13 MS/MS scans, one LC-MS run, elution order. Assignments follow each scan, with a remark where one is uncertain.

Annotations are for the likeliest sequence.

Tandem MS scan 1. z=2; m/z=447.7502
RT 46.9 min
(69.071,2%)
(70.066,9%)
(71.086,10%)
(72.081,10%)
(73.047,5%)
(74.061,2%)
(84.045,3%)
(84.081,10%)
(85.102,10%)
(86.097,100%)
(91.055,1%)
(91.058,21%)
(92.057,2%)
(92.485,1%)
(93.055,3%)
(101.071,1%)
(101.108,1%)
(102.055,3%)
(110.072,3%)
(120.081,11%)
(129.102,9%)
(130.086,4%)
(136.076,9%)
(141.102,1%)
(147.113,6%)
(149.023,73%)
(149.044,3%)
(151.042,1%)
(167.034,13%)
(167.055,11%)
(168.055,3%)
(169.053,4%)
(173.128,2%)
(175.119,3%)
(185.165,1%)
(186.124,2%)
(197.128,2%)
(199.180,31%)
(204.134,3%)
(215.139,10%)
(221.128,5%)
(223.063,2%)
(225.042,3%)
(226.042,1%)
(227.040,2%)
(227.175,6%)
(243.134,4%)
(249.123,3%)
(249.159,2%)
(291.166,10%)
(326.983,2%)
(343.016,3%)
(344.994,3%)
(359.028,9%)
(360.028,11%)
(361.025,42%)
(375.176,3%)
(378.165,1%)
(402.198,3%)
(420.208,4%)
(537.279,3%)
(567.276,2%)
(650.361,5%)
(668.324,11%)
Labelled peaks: imm. T at 74.061, imm. E-H2O at 84.045, imm. K-NH3 at 84.081, imm. L/I at 86.097, imm. K at 101.108, imm. E at 102.055, imm. F at 120.081, y1-H2O at 129.102, y1-NH3 at 130.086, y1 at 147.113, y2-H2O at 186.124, a2 at 199.180, y2 at 204.134, b2 at 227.175, y3 at 291.166, internal-TFE at 378.165, y4-H2O at 402.198, y4 at 420.208, y5 at 567.276, y6 at 668.324
Top candidate: LITFESGK
Probability: 90%
Runners-up: none close
Modifications: none
Molecular formula: C41H67N9O13
Precursor mass error: +0.0 ppm
Bonds covered: 6 of 7
Precursor neutral mass: 893.486 Da
Residues the ladder does not order: none

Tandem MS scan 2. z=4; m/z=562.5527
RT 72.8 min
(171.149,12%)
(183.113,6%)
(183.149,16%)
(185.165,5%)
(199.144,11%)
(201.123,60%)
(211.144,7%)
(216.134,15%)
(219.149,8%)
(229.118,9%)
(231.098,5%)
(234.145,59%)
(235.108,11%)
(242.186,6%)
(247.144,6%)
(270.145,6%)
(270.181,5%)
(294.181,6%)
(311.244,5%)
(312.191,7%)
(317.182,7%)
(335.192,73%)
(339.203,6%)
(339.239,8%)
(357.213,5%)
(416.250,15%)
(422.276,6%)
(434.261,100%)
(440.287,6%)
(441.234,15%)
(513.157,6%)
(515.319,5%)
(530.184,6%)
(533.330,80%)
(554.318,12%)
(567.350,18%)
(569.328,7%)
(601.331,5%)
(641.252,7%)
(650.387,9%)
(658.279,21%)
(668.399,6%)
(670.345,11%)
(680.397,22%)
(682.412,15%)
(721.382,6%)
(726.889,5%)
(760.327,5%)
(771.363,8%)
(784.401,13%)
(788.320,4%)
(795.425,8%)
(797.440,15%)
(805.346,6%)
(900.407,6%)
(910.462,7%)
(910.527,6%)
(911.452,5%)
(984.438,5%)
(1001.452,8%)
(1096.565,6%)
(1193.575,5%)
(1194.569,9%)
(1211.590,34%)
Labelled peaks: internal-VV-CO at 171.149, internal-PI-CO at 183.149, internal-VV at 199.144, a2 at 201.123, internal-PI at 211.144, y2-H2O at 216.134, internal-FV-CO at 219.149, b2 at 229.118, internal-TE at 231.098, y2 at 234.145, internal-IK at 242.186, internal-FV at 247.144, internal-PIT-H2O at 294.181, internal-PIT at 312.191, y3-H2O at 317.182, y3 at 335.192, b3-H2O at 339.203, internal-IKP at 339.239, b3 at 357.213, y4-H2O at 416.250, y4 at 434.261, internal-KPIT at 440.287, internal-PITE at 441.234, y5-H2O at 515.319, y5 at 533.330, internal-PITEI at 554.318, b5 at 567.350, b6-H2O at 650.387, b6 at 668.399, y6 at 680.397, internal-PITEIK at 682.412, b13 2+ at 726.889, b14 2+ at 784.401, y7 at 795.425, b7 at 797.440, b8 at 910.527
Top candidate: DIKPITEIKQN[Deamidated]GNDFVVTSK
Probability: 80%
Runners-up: DIKPITEIKQNGN[Deamidated]DFVVTSK [15%]
Too few site-determining ions to place the modification firmly.
Precursor neutral mass: 2246.182 Da

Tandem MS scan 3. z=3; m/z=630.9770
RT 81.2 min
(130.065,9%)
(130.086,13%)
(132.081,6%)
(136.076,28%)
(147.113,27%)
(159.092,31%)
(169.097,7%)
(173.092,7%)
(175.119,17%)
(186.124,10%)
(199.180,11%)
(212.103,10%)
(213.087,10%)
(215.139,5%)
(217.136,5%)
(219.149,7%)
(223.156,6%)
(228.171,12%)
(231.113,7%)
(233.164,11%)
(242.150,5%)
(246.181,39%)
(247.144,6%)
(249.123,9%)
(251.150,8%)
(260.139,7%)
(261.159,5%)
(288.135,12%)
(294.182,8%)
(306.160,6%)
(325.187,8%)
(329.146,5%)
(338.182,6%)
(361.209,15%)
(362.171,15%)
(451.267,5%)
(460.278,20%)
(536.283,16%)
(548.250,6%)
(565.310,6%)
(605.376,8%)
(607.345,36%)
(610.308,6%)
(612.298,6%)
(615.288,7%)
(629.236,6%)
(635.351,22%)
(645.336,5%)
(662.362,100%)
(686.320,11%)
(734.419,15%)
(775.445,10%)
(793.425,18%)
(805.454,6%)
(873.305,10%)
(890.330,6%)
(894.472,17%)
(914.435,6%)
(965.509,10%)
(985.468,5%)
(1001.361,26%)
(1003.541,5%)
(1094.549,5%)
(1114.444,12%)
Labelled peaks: y1-NH3 at 130.086, y1 at 147.113, imm. W at 159.092, b2 at 228.171, y2 at 246.181, b3-H2O at 325.187, internal-QEA at 329.146, y3 at 361.209, internal-FVD at 362.171, y4 at 460.278, internal-WFVD at 548.250, y5 at 607.345, b6 at 612.298, y6 at 793.425, y7 at 894.472, y8 at 965.509, y9 at 1094.549
Top candidate: VKDGPN[Deamidated]GQEATWFVDVK
Probability: 98%
Runners-up: none close
Modifications: deamidation on N6
Molecular formula: C85H127N21O28
Precursor mass error: -3.6 ppm
Bonds covered: 11 of 16
Organism: Dicentrarchus labrax
Precursor neutral mass: 1889.909 Da
Residues the ladder does not order: V1-K2, D3-N6, G7-Q8

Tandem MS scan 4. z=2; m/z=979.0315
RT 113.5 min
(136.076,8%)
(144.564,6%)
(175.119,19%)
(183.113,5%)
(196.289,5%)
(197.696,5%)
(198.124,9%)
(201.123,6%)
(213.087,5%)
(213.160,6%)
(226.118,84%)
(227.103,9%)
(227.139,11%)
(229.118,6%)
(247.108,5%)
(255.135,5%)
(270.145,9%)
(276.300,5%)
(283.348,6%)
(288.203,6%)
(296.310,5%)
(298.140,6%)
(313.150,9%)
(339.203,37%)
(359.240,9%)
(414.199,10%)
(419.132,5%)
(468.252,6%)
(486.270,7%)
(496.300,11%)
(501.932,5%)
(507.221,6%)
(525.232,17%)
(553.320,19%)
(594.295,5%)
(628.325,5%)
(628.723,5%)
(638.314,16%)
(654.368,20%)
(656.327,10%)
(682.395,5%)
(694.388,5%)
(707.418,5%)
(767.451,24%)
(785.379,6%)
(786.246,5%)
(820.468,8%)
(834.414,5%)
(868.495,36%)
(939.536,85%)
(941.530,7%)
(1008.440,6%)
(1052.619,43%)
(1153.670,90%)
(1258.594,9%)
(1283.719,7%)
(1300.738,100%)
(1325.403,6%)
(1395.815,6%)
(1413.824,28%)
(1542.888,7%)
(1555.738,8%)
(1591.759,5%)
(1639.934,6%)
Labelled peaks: y1 at 175.119, internal-PQ-CO at 198.124, b2-H2O at 213.087, internal-PQ at 226.118, y2 at 288.203, internal-SPQ at 313.150, internal-PQL at 339.203, y3 at 359.240, internal-TSPQ at 414.199, internal-PQLF at 486.270, y4 at 496.300, b5-H2O at 525.232, y5 at 553.320, b6-H2O at 638.314, y6 at 654.368, b6 at 656.327, y13 2+ at 707.418, y7 at 767.451, b7-H2O at 785.379, y8 at 868.495, y9 at 939.536, y10 at 1052.619, y11 at 1153.670, y12-NH3 at 1283.719, y12 at 1300.738, y13-H2O at 1395.815, y13 at 1413.824
Top candidate: ETSPQLFTIATLTGHAIR as its M+1 isotope
Probability: 99%
Runners-up: none close
Modifications: none
Molecular formula: C87H142N24O27
Bonds covered: 13 of 17
Organism: Dicentrarchus labrax
Precursor neutral mass: 1956.048 Da (M+1 peak)
Residues the ladder does not order: E1-Q5

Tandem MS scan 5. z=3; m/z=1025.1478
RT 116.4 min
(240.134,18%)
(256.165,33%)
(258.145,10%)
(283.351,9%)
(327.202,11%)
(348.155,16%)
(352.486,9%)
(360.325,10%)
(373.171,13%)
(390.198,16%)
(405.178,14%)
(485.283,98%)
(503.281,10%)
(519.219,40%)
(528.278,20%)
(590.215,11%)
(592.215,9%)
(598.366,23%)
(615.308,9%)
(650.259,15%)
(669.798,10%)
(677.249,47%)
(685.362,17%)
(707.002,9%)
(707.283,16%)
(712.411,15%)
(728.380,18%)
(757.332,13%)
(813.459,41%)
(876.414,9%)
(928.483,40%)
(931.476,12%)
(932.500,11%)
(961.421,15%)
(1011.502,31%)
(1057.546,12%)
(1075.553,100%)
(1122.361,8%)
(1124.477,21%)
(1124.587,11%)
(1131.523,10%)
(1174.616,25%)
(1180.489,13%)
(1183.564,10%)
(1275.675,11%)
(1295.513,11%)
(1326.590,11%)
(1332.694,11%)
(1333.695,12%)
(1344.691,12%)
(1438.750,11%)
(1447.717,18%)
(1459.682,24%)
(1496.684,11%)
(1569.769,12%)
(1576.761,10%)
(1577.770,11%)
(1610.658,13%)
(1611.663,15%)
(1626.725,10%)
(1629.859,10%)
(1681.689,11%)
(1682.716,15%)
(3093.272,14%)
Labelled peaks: internal-PAA at 240.134, internal-GTV at 258.145, internal-DGTV at 373.171, y5 at 485.283, b5 at 528.278, y6 at 598.366, b6 at 615.308, y7 at 712.411, b7-H2O at 757.332, y8 at 813.459, y9 at 928.483, b8 at 961.421, y10-H2O at 1057.546, y10 at 1075.553, b9 at 1124.477, y11 at 1174.616, y12 at 1275.675, y13 at 1332.694, y13 isotope at 1333.695, y14 at 1447.717, b13 at 1496.684, y15 at 1576.761, y15 isotope at 1577.770
Top candidate: KGENVSC[Carbamidomethyl]WYTGTLEDGTVFDTNIPAAAR as its M+1 isotope
Probability: 98%
Runners-up: none close
Modifications: carbamidomethylation on C7
Molecular formula: C133H202N36O46S
Bonds covered: 15 of 27
Organism: Dicentrarchus labrax
Precursor neutral mass: 3072.422 Da (M+1 peak)
Residues the ladder does not order: K1-V5, C7-W8, T10-L13, P24-R28

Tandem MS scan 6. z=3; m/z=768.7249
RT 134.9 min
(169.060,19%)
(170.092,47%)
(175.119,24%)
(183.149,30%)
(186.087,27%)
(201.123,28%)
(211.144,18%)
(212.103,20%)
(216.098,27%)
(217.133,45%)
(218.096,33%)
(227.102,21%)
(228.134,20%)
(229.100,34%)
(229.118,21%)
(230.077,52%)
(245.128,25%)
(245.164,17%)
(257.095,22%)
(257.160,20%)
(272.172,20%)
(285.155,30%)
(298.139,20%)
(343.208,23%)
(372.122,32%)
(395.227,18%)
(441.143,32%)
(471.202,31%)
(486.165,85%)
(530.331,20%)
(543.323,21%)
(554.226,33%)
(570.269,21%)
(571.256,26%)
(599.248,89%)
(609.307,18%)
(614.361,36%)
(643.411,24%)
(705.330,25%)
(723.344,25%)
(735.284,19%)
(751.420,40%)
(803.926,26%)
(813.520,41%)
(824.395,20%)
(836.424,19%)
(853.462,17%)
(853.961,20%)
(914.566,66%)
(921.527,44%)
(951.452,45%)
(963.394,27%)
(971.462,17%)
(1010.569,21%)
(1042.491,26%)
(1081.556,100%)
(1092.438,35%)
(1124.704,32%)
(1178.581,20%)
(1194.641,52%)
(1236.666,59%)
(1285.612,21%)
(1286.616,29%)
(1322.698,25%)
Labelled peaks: y1 at 175.119, internal-AGG at 186.087, internal-VAG at 228.134, a2 at 229.100, b2 at 257.095, y2 at 272.172, internal-GVQ at 285.155, y3 at 343.208, b3 at 372.122, b4 at 486.165, y5 at 543.323, a5 at 571.256, b5 at 599.248, y6 at 614.361, y7 at 751.420, y16 2+ at 803.926, y17 2+ at 853.462, y17 2+ isotope at 853.961, y9 at 921.527, y10 at 1081.556, y11 at 1194.641, y12 at 1322.698
Top candidate: C[Pyro-carbamidomethyl]LDNIVAGGVQIC[Carbamidomethyl]GLHATVAPR
Probability: 75%
Runners-up: none close
Precursor neutral mass: 2303.153 Da

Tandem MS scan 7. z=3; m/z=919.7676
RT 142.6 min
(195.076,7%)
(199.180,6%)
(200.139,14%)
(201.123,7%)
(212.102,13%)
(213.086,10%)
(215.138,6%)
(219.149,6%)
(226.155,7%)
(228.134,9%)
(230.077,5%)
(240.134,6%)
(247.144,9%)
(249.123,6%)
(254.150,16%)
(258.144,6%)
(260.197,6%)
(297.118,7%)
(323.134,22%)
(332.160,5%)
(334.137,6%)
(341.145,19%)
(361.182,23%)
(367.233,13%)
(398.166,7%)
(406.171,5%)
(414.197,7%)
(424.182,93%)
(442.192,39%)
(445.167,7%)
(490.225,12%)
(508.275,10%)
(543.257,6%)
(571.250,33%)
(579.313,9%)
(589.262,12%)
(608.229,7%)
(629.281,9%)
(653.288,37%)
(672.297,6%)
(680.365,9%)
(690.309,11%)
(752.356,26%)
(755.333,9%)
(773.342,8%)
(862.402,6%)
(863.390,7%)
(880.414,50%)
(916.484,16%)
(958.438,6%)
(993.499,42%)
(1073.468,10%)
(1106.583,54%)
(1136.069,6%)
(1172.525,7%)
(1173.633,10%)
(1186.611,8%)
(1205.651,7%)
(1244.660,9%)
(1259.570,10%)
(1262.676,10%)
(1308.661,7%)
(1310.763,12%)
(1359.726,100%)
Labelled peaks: a2 at 200.139, b2 at 228.134, y3 at 361.182, y5 at 629.281, y8 at 958.438, y9 at 1073.468, y10 at 1172.525, y11 at 1259.570
Top candidate: QVFESMNLTAFDLSVDTLDMHADR as its M+2 isotope
Probability: 80%
Runners-up: none close
Precursor neutral mass: 2756.281 Da (M+2 peak)

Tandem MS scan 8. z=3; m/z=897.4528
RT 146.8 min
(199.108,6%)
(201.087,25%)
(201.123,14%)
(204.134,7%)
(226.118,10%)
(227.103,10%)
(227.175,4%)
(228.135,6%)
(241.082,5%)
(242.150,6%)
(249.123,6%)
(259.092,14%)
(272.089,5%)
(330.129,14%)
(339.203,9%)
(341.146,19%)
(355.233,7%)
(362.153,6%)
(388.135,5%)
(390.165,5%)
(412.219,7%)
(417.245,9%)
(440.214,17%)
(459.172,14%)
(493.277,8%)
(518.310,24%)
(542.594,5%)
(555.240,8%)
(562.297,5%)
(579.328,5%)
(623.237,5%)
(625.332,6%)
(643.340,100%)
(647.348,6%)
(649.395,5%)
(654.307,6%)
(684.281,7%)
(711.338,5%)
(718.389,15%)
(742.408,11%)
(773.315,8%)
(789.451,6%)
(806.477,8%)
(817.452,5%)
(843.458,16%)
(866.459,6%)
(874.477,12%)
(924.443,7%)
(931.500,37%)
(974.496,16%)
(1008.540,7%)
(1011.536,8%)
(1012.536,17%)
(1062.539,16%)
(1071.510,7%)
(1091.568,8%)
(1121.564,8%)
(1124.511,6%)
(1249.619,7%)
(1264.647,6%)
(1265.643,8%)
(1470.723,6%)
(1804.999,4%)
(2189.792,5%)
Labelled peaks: b2 at 201.087, y2 at 204.134, internal-PGA at 226.118, b3 at 330.129, internal-AGPL at 339.203, internal-PEN at 341.146, internal-EEE at 388.135, y4 at 417.245, internal-VPEN at 440.214, b4 at 459.172, internal-PGAGPL at 493.277, y6-H2O at 625.332, y6 at 643.340, b7 at 684.281, y7 at 742.408, y8 at 843.458, y9 at 974.496, y10 at 1121.564, b13 at 1264.647, b13 isotope at 1265.643
Top candidate: AEEEPGAGPLSLLSDTFMTVPENVGK as its M+2 isotope
Probability: 90%
Runners-up: none close
Modifications: none
Molecular formula: C117H186N28O42S
Bonds covered: 12 of 25
Organism: Dicentrarchus labrax
Precursor neutral mass: 2689.337 Da (M+2 peak)
Residues the ladder does not order: A1-E2, P5-A7, G8-L13, S14-T16, P21-E22, N23-V24, G25-K26

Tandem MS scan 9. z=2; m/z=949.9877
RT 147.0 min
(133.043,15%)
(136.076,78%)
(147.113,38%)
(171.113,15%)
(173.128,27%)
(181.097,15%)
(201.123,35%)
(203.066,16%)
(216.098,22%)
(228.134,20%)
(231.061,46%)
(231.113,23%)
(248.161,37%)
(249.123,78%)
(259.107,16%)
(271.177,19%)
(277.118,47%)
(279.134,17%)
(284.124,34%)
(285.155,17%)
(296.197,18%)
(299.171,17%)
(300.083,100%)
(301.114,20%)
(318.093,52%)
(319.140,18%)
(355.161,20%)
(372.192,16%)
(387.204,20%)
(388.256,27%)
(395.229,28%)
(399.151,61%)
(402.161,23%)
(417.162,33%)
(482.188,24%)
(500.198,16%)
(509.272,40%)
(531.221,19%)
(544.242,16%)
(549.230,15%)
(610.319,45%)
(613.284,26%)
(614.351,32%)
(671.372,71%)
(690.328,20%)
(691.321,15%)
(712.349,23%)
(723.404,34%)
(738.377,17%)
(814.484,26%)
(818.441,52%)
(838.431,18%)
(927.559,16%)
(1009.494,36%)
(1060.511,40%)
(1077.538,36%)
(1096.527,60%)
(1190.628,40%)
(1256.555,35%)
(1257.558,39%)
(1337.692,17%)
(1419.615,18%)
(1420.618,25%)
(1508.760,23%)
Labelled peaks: y1 at 147.113, a2 at 249.123, b2-H2O at 259.107, b2 at 277.118, internal-GPE at 284.124, internal-IGN at 285.155, internal-GNF at 319.140, internal-PEGA at 355.161, b3-H2O at 372.192, y4 at 388.256, b5-NH3 at 544.242, y6 at 614.351, y7 at 671.372, b6-H2O at 690.328, y8 at 818.441, y10-NH3 at 1060.511, y10 at 1077.538, y11 at 1190.628, y12 at 1337.692, y14 at 1508.760
Top candidate: EFIGNFLQMFGPEGALK as its M+1 isotope
Probability: 90%
Runners-up: none close
Modifications: none
Molecular formula: C89H132N20O24S
Bonds covered: 10 of 16
Organism: Dicentrarchus labrax
Precursor neutral mass: 1897.961 Da (M+1 peak)
Residues the ladder does not order: E1-F2, G4-N5, Q8-M9, P12-E13, G14-L16

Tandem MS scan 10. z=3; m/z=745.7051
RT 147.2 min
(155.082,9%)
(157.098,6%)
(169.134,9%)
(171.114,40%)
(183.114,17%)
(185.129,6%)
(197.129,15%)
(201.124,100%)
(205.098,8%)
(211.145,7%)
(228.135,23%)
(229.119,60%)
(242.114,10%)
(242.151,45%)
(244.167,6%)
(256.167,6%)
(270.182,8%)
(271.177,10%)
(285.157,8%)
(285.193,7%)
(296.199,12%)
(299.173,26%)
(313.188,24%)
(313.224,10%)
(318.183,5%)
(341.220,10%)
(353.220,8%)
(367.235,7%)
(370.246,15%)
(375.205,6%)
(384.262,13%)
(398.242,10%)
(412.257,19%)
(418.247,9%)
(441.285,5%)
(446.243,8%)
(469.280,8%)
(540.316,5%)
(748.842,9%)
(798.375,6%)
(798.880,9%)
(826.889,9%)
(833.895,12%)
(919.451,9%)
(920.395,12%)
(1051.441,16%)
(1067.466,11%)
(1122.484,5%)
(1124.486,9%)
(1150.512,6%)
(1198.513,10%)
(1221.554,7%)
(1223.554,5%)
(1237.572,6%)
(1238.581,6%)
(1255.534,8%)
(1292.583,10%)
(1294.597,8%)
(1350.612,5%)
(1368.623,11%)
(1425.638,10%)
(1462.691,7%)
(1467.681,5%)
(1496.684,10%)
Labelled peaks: b2 at 211.145, y12 2+ at 798.880, y8 at 1051.441, y9 at 1198.513
Top candidate: IPGAEGLRIEFDRQC[Carbamidomethyl]STER as its M+1 isotope
Probability: 55%
Runners-up: none close
Precursor neutral mass: 2234.093 Da (M+1 peak)

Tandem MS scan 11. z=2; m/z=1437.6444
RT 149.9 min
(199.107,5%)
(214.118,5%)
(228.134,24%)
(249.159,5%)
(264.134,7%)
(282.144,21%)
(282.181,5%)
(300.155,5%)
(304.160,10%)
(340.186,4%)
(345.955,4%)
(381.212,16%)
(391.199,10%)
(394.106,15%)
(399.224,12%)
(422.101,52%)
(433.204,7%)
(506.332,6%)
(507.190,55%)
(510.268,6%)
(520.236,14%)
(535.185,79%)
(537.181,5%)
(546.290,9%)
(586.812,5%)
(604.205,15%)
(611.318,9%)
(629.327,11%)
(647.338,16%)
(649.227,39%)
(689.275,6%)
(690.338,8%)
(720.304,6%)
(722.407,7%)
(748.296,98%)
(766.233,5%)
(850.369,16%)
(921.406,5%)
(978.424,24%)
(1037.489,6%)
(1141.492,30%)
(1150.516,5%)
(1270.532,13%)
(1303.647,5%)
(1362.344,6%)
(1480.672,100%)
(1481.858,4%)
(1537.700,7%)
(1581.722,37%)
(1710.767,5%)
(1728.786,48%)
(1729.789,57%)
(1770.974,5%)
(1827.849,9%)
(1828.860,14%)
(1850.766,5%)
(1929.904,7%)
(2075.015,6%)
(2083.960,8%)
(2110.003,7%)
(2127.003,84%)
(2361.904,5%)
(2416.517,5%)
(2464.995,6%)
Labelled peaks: internal-PT at 199.107, internal-NV at 214.118, internal-IN at 228.134, internal-PTT-H2O at 282.144, internal-PTT at 300.155, y2 at 304.160, internal-PLE at 340.186, internal-YIN at 391.199, a3 at 394.106, internal-VPTT at 399.224, b3 at 422.101, y3 at 433.204, a4 at 507.190, y4 at 520.236, b4 at 535.185, internal-PTTVF at 546.290, internal-PTTVFT at 647.338, b5 at 649.227, y6 at 690.338, a6 at 720.304, b6 at 748.296, y7 at 850.369, y8 at 921.406, y9 at 978.424, y10 at 1141.492, y11 at 1270.532, y13 at 1480.672, y14 at 1581.722, y15-H2O at 1710.767, y15 at 1728.786, y15 isotope at 1729.789, y16 at 1827.849, y16 isotope at 1828.860, y19 at 2127.003
Top candidate: C[Pyro-carbamidomethyl]DYINVPTTVFTPLEYGAC[Carbamidomethyl]GLSEER
Probability: 40%
Runners-up: none close
Precursor neutral mass: 2873.274 Da

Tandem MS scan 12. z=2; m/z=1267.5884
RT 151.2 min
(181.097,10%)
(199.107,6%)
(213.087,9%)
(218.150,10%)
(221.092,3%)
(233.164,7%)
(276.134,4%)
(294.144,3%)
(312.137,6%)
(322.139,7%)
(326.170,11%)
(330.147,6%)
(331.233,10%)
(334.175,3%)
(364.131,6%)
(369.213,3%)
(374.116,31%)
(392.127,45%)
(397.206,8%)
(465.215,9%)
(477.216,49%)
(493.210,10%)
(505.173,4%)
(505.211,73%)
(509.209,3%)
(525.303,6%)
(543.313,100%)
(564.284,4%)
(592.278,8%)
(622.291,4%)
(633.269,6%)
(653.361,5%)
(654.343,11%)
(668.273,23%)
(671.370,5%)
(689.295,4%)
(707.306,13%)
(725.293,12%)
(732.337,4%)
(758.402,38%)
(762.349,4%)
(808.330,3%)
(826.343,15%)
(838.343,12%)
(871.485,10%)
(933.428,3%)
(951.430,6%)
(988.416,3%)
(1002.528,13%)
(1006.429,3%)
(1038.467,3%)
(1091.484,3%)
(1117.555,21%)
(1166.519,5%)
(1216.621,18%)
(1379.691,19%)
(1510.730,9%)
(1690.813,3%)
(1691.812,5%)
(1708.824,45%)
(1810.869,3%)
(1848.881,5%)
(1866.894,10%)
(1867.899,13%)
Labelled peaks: internal-TP-H2O at 181.097, internal-TP at 199.107, internal-PD at 213.087, y2 at 218.150, internal-YG at 221.092, internal-PTM-H2O at 312.137, internal-YGT at 322.139, internal-PDL at 326.170, internal-PTM at 330.147, y3 at 331.233, internal-IYG at 334.175, a3 at 364.131, b3-H2O at 374.116, b3 at 392.127, internal-PDLA at 397.206, a4 at 477.216, internal-PTMY at 493.210, b4 at 505.211, internal-MYVD at 509.209, y5-H2O at 525.303, y5 at 543.313, internal-PTMYV at 592.278, y6-H2O at 653.361, y6-NH3 at 654.343, b5 at 668.273, y6 at 671.370, internal-PTMYVD at 707.306, b6 at 725.293, y7 at 758.402, b7-H2O at 808.330, b7 at 826.343, y8 at 871.485, y9 at 1002.528, b9-H2O at 1006.429, y10 at 1117.555, y11 at 1216.621, y12 at 1379.691, y13 at 1510.730, y15-H2O at 1690.813, y15-NH3 at 1691.812, y15 at 1708.824, y17-H2O at 1848.881, y17 at 1866.894, y17 isotope at 1867.899
Top candidate: C[Pyro-carbamidomethyl]TFIYGTPTMYVDMISQPDLAK
Probability: 70%
Runners-up: none close
Precursor neutral mass: 2533.162 Da

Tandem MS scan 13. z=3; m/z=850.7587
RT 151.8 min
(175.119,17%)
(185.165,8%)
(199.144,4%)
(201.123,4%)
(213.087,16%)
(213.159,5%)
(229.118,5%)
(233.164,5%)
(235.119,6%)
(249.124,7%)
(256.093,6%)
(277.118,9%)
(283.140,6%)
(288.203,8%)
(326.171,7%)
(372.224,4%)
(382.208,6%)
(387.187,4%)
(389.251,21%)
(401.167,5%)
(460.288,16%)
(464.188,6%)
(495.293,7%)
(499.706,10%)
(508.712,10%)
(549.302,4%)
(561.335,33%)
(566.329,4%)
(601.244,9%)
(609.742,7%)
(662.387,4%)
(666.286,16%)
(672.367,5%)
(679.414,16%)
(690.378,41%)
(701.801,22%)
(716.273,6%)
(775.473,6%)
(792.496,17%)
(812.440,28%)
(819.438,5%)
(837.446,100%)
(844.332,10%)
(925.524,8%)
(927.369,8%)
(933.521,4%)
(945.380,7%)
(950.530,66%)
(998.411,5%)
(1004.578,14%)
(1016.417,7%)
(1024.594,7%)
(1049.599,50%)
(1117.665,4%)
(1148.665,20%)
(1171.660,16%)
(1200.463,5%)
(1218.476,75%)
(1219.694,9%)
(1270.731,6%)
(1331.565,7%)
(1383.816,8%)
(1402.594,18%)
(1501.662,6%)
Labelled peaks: y1 at 175.119, internal-VL-CO at 185.165, internal-VV at 199.144, internal-DL-CO at 201.123, internal-VL at 213.159, internal-DL at 229.118, internal-FE-CO at 249.124, internal-FE at 277.118, y2 at 288.203, y3-NH3 at 372.224, internal-ASDL at 387.187, y3 at 389.251, b4 at 401.167, y4 at 460.288, y5 at 561.335, y10-NH3 2+ at 566.329, b6 at 601.244, y6-H2O at 672.367, y6 at 690.378, b7 at 716.273, y7-H2O at 819.438, y7 at 837.446, b8 at 844.332, b9-H2O at 927.369, b9 at 945.380, y8 at 950.530, b10-H2O at 998.411, b10 at 1016.417, y9 at 1049.599, y10 at 1148.665, b12-H2O at 1200.463, b12 at 1218.476, y11 at 1219.694, b13 at 1331.565, b14 at 1402.594, b15 at 1501.662
Top candidate: VN[Deamidated]ADAEDQTASDLAVVLFETATLR
Probability: 95%
Runners-up: none close
Modifications: deamidation on N2
Molecular formula: C109H176N28O42
Precursor mass error: +1.8 ppm
Bonds covered: 18 of 23
Precursor neutral mass: 2549.254 Da
Residues the ladder does not order: V1-D4, A5-E6, S11-D12

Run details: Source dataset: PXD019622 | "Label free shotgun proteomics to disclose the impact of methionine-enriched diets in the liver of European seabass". Species sampled: Dicentrarchus labrax. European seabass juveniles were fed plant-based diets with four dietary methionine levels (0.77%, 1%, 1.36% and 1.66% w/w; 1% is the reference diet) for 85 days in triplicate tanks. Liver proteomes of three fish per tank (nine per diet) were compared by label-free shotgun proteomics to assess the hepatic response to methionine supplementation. Sample details: material: liver; time: 85 days of feeding. The sample was digested using trypsin. Instrument = Q Exactive.